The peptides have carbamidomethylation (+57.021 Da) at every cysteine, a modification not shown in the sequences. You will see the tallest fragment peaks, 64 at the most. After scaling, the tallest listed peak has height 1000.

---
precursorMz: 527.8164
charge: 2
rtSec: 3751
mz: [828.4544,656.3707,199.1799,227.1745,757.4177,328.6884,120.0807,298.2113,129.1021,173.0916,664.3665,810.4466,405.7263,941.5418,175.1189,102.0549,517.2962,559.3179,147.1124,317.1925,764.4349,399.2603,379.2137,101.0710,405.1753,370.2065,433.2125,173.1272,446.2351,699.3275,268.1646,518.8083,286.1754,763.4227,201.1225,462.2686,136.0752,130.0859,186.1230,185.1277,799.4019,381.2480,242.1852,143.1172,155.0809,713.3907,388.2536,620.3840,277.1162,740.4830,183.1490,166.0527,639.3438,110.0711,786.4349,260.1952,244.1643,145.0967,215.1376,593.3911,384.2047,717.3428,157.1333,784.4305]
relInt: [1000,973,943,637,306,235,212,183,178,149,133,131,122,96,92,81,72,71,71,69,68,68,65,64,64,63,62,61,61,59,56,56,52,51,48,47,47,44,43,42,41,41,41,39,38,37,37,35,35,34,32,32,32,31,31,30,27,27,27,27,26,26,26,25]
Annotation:
y1+ 175.12
y3+ 317.19
y4+ 446.24
y5+ 559.32
y6+ 656.37
y6++ 328.69
y7+ 757.42
y7++ 379.21
y8+ 828.45
y9+ 941.54
b2+ 227.17
b3+ 298.21
b4+ 399.26
y6-NH3+ 639.34
y7-H2O++ 370.21
y8-H2O+ 810.45
y8-H2O++ 405.73
y9-H2O++ 462.27
b4-H2O+ 381.25
a2+ 199.18
precursor-H2O++ 518.81
int(AT-CO) 145.10
int(AT-H2O) 155.08
int(LA-CO) 157.13
int(AT) 173.09
int(LA) 185.13
int(LAT-H2O) 268.16
int(LAT) 286.18
imm. E 102.05
Candidate peptides: {"LLATPLEAAR": "99%"}
PTMs: none
Elemental formula: C47H83N13O14
Calculated monoisotopic mass: 1053.6182 Da
Matched intensity: 75%
Backbone bonds with an ion: 8 of 9
Protein: Glycosyltransferase (AXG93_900s1010, A0A176W4K2)
Protein positions: 160-169
Protein's organism: Marchantia polymorpha
Observed mass: 1053.618 Da
Residues the ladder does not order: none
Another precursor seems to contribute: EAGKTTEVVFEQLK (3+), giving y1+ 147.11, y2+ 260.20, y3+ 388.25, y4+ 517.30, y5+ 664.37, b7+ 717.34

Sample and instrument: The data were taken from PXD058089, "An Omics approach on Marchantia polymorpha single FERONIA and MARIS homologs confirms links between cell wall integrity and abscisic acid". The sample derives from Marchantia polymorpha. Peptides were produced with trypsin as the protease. Precursors were fragmented using HCD; instrument: Q Exactive Plus.